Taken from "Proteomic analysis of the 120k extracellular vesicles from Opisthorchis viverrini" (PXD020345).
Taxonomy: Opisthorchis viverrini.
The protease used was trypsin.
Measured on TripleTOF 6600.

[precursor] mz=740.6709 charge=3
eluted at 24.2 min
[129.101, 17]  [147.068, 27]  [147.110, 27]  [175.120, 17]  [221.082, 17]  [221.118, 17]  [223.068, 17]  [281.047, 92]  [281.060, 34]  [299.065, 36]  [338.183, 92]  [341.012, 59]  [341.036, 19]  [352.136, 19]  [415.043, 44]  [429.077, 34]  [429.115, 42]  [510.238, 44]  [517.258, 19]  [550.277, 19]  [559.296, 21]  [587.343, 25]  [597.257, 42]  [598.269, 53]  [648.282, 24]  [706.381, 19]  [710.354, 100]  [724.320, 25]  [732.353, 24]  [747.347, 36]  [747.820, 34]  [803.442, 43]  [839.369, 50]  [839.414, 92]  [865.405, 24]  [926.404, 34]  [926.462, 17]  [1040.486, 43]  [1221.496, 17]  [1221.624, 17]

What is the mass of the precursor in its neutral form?
Take the m/z, subtract 1.00728, multiply what remains by 3, and you get 2218.991 Da.

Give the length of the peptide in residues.
It has 19 residues.

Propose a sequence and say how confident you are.
M[+15.9949]FGKPLLDDM[+15.9949]NSELSGDYR - secure

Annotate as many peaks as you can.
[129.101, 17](unassigned)  [147.068, 27](unassigned)  [147.110, 27](unassigned)  [175.120, 17](y1)  [221.082, 17](unassigned)  [221.118, 17](unassigned)  [223.068, 17](unassigned)  [281.047, 92](unassigned)  [281.060, 34](unassigned)  [299.065, 36](unassigned)  [338.183, 92](y2)  [341.012, 59](unassigned)  [341.036, 19](unassigned)  [352.136, 19](b3)  [415.043, 44](unassigned)  [429.077, 34](unassigned)  [429.115, 42](unassigned)  [510.238, 44](y4)  [517.258, 19](b9^2)  [550.277, 19](unassigned)  [559.296, 21](unassigned)  [587.343, 25](unassigned)  [597.257, 42](y5)  [598.269, 53](unassigned)  [648.282, 24](unassigned)  [706.381, 19](unassigned)  [710.354, 100](y6)  [724.320, 25](unassigned)  [732.353, 24](unassigned)  [747.347, 36](b13-NH3^2)  [747.820, 34](unassigned)  [803.442, 43](b7)  [839.369, 50](y7)  [839.414, 92](unassigned)  [865.405, 24](unassigned)  [926.404, 34](y8)  [926.462, 17](unassigned)  [1040.486, 43](y9)  [1221.496, 17](unassigned)  [1221.624, 17](unassigned)

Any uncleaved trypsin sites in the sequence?
Zero missed sites.

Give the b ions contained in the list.
b3, b7 and b9.